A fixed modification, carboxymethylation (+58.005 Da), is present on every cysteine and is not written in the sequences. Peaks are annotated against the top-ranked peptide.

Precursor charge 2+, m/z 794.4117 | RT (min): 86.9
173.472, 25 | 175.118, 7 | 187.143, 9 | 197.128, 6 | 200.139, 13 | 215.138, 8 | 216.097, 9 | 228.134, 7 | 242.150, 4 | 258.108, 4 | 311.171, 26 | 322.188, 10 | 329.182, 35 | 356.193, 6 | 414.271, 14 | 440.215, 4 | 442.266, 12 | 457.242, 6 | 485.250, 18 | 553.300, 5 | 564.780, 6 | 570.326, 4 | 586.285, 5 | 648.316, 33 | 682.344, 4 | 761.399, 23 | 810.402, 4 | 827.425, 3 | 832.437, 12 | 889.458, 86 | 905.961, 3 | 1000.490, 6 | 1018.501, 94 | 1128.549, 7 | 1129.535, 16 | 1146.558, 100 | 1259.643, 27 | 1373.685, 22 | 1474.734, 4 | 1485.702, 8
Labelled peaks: [(175.118, "y1"), (322.188, "y2"), (485.250, "y3"), (648.316, "y4"), (761.399, "y5"), (832.437, "y6"), (889.458, "y7"), (1018.501, "y8"), (1146.558, "y9"), (1259.643, "y10"), (1373.685, "y11"), (1474.734, "y12"), (215.138, "b2"), (329.182, "b3"), (442.266, "b4"), (570.326, "b5"), (827.425, "b8"), (1000.490, "y8-H2O"), (1128.549, "y9-H2O"), (1129.535, "y9-NH3"), (564.780, "y9-H2O++"), (197.128, "b2-H2O"), (311.171, "b3-H2O"), (553.300, "b5-NH3"), (682.344, "b6-NH3"), (810.402, "b8-NH3"), (187.143, "a2"), (414.271, "a4"), (200.139, "NL-CO internal"), (216.097, "TN internal"), (228.134, "NL internal"), (242.150, "LQ internal"), (258.108, "QE internal"), (356.193, "NLQ internal"), (440.215, "IYY internal"), (457.242, "TNLQ internal")]
Possible identities:
#1 ITNLQEGAIYYFR: 99%
PTMs: none | Precursor error: -0.3 ppm | Backbone bonds with an ion: 12 of 12 | Observed mass: 1586.809 Da

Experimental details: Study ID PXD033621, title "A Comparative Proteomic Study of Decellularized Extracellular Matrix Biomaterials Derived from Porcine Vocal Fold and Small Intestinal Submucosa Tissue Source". Species: Sus scrofa. Recorded for this sample: material: vocal fold; treatment: native (not decellularized). Protease: trypsin. Tandem mass spectra were obtained on Orbitrap Fusion.